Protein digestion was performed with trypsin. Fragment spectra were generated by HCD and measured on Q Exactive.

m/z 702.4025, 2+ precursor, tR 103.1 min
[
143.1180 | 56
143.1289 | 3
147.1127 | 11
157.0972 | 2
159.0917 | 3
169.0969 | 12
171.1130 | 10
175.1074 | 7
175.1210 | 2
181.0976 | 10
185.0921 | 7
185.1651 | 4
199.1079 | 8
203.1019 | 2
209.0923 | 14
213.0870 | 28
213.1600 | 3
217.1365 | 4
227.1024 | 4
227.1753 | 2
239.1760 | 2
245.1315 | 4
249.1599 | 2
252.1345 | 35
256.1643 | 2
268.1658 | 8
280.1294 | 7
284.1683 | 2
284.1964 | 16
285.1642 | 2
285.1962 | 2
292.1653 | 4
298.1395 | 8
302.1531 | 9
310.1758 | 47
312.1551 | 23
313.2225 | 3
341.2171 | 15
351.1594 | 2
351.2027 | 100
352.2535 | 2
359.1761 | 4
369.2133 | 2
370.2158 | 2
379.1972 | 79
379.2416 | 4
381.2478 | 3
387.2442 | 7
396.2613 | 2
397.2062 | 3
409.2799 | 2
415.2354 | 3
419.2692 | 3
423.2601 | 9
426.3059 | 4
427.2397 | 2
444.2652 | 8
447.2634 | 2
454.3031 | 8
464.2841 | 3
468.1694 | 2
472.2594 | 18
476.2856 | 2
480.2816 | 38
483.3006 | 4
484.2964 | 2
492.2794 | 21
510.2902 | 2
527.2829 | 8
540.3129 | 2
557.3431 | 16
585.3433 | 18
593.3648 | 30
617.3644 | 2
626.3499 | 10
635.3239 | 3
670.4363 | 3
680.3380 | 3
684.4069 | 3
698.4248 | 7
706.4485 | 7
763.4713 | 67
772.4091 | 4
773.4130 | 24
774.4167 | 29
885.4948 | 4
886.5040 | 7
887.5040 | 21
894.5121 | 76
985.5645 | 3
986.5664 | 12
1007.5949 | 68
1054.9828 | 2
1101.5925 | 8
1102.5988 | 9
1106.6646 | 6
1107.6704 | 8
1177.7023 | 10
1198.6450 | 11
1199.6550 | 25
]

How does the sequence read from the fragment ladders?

Neutral mass 1402.790 Da (precursor m/z 702.4025, 2+).

y-ion series, C-terminus onward, starting at 19.018 (water plus a proton):
y1 147.1127: +128.0949 = K
y2 310.1758: +163.0631 = Y
y3 423.2601: +113.0843 = L/I
y4 480.2816: +57.0215 = G
y5 593.3648: +113.0832 = L/I
y6 706.4485: +113.0837 = L/I
y7 763.4713: +57.0228 = G
y8 894.5121: +131.0408 = M
y9 1007.5949: +113.0828 = L/I
y10 1106.6646: +99.0697 = V
y11 1177.7023: +71.0377 = A
Last y ion to MH+: 226.10 = maybe E + P; order not shown

Take a proton (1.007) as the start and read the b series from the N-terminus:
b2 227.1024: +226.0951 = maybe E + P; order not shown
b3 298.1395: +71.0371 = A
b4 397.2062: +99.0667 = V
b5 510.2902: +113.0840 = L/I

The steps fix [gap 226.0951]AVLMGLLGLYK, where a mass stands for residues that they leave open. L is written for L/I.

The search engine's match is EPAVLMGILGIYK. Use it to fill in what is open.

EP accounts for the 226.0951 gap (calc. 226.095).
The whole peptide comes to 1402.789 Da, against 1402.790 measured.

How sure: 0.99
Marked peaks: internal AV-CO (143.1180) | y1 (147.1127) | internal PA (169.0969) | internal AV (171.1130) | internal VL-CO (185.1651) | a2 (199.1079) | b2-H2O (209.0923) | internal VL (213.1600) | internal LM-CO (217.1365) | b2 (227.1024) | internal IL (227.1753) | internal LM (245.1315) | internal PAV (268.1658) | b3-H2O (280.1294) | internal AVL (284.1964) | y2-H2O (292.1653) | b3 (298.1395) | internal LMG (302.1531) | y2 (310.1758) | internal GILG (341.2171) | a4 (369.2133) | b4-H2O (379.1972) | internal PAVL (381.2478) | b4 (397.2062) | internal AVLM (415.2354) | y3 (423.2601) | internal LGIY (447.2634) | y4 (480.2816) | b5-H2O (492.2794) | b5 (510.2902) | y5 (593.3648) | b7-H2O (680.3380) | y6 (706.4485) | y7 (763.4713) | y8 (894.5121) | y9 (1007.5949) | y10 (1106.6646) | y10 13C (1107.6704) | y11 (1177.7023)